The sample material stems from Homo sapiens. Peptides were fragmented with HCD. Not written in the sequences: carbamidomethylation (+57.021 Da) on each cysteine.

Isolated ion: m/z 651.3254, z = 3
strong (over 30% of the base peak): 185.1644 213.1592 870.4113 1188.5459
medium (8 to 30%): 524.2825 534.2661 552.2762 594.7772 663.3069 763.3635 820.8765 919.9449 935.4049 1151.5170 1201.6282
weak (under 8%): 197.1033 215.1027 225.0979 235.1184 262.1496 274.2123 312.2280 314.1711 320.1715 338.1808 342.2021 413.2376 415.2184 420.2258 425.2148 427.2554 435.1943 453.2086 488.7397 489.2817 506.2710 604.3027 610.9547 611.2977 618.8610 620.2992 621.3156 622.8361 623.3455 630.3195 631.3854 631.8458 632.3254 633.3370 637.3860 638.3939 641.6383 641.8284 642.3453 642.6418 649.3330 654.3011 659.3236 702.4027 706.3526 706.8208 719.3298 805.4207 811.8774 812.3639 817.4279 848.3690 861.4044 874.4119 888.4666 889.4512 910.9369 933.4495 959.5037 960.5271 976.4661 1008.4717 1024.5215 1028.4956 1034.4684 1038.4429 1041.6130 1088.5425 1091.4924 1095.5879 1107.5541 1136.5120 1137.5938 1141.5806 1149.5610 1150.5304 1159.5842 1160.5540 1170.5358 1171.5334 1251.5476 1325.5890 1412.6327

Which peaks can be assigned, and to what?
y_2 +SR at 262.15 | y_4 +QV at 489.28 | y_5 +D at 604.30 | y_6 +D at 719.33 | y_7 +E at 848.37 | y_8 +S at 935.40 | y_9 +V at 1034.47 | y_10 +G at 1091.49 | y_11 +P at 1188.55 | y_11 2+ at 594.78 | y_12 2+ +H at 663.31 | y_13 +S at 1412.63 | y_13 2+ at 706.82 | y_14 2+ +L at 763.36 | y_15 2+ +D at 820.88 | y_16 2+ +V at 870.41 | y_17 2+ +V at 919.94 | b_2 +IV at 213.16 | b_3 +V at 312.23 | b_4 +D at 427.26 | y_11-H2O at 1170.54 | y_12-H2O 2+ at 654.30 | y_15-H2O 2+ at 811.88 | y_15-NH3 2+ at 812.36 | y_16-H2O 2+ at 861.40 | y_17-H2O 2+ at 910.94 | a_2 at 185.16 | SH-CO internal at 197.10 | VD internal at 215.10 | SH internal at 225.10 | HP internal at 235.12 | VVD internal at 314.17 | LSH-H2O internal at 320.17 | LSH internal at 338.18 | VDLS internal at 415.22 | DLSH internal at 453.21

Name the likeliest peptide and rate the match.
- IVVDLSHPGVSEDDQVSR (99%)

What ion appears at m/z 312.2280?
It is b_3 at m/z 312.2280: the first 3 residues (IVV), charge 1+.

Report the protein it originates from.
UDP-glucose 6-dehydrogenase (UGDH, O60701), residues 376 to 393.

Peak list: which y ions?
y2, y4, y5, y6, y7, y8, y9, y10, y11, y12, y13, y14, y15, y16 and y17.